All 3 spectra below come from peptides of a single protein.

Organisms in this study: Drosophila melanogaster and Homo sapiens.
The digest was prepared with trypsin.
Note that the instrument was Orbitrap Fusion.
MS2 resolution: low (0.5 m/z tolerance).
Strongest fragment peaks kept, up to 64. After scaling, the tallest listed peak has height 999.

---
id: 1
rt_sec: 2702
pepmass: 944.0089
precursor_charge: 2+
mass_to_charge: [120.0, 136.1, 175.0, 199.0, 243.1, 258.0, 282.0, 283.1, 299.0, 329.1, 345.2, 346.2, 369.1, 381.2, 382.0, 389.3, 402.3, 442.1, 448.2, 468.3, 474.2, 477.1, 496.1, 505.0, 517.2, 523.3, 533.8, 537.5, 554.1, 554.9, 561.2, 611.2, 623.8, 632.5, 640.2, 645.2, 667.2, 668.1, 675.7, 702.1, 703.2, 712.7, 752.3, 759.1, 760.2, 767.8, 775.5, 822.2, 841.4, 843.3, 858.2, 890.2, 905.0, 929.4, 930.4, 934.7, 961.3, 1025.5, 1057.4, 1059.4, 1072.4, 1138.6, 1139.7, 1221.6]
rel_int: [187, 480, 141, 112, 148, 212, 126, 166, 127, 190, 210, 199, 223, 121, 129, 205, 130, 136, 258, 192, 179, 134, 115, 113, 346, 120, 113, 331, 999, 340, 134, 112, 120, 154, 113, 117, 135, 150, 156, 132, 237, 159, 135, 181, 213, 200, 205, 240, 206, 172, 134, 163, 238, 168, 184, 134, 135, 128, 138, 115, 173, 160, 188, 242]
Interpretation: [Gln->pyro-Glu]-QGISNAIYQLLWQTLR [0.99]
Annotation:
554.1  b6
136.1  imm(Y)
517.2  y4
703.2  y5
369.1  b4
389.3  y3
929.4  y7
175.0  y1
1057.4  y8
667.2  b7
282.0  b3

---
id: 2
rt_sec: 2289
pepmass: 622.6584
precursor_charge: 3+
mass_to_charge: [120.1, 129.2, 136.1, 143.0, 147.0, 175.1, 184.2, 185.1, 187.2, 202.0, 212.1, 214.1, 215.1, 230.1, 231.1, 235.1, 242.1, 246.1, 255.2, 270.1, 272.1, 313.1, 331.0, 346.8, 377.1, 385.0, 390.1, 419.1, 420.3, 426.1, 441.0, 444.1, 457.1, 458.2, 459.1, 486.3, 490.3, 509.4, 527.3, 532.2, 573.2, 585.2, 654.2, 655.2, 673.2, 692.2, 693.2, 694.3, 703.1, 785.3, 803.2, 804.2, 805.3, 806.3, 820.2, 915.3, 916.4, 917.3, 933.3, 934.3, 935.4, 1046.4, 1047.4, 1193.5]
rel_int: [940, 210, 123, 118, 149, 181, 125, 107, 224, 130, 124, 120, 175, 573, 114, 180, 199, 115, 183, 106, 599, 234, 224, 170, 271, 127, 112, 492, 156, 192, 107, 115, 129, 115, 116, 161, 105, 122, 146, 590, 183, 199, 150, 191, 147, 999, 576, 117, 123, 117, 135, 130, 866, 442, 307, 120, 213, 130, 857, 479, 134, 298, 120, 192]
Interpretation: NDTITQFLQLC[Carbamidomethyl]LFPR [0.99]
Annotation:
692.2  y5
120.1  imm(F)
805.3  y6
933.3  y7 or b8
272.1  y2
532.2  y4
693.2  y5+i
230.1  b2
419.1  y3
806.3  y6+i
820.2  b7
1046.4  y8
331.0  b3
916.4  y7-17 or b8-17
1193.5  y9
426.1  b4-18
655.2  b6-18
175.1  y1
673.2  b6
202.0  a2
1047.4  y8+i
915.3  b8-18
444.1  b4

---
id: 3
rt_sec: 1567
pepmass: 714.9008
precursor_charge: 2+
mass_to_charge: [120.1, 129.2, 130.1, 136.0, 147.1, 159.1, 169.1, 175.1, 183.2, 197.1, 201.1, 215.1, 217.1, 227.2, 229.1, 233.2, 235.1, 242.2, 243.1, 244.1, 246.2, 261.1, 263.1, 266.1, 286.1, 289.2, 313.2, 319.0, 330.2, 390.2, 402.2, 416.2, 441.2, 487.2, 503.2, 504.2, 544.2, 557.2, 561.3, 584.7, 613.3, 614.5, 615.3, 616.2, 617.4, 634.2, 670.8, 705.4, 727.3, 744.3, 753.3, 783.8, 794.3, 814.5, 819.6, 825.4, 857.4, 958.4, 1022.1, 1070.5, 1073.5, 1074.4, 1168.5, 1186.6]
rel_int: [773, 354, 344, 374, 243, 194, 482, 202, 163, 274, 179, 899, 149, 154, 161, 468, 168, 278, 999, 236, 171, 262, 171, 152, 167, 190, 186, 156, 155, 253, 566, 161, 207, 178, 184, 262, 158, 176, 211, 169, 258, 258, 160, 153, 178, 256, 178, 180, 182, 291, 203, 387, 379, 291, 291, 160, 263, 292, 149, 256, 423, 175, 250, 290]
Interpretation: LEIDTLQEAGIVK [0.99]
Annotation:
243.1  b2
215.1  a2
1073.5  y10
129.2  y1-18
958.4  y9
744.3  y7
1186.6  y11
857.4  y8
1070.5  b10
1168.5  y11-18
147.1  y1
727.3  y7-17
487.2  y5
1074.4  y10+i
246.2  y2
229.1  y2-17
416.2  y4
544.2  a5
616.2  y6

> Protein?
THO complex subunit 2 (tho2, E2QCS8, Drosophila melanogaster).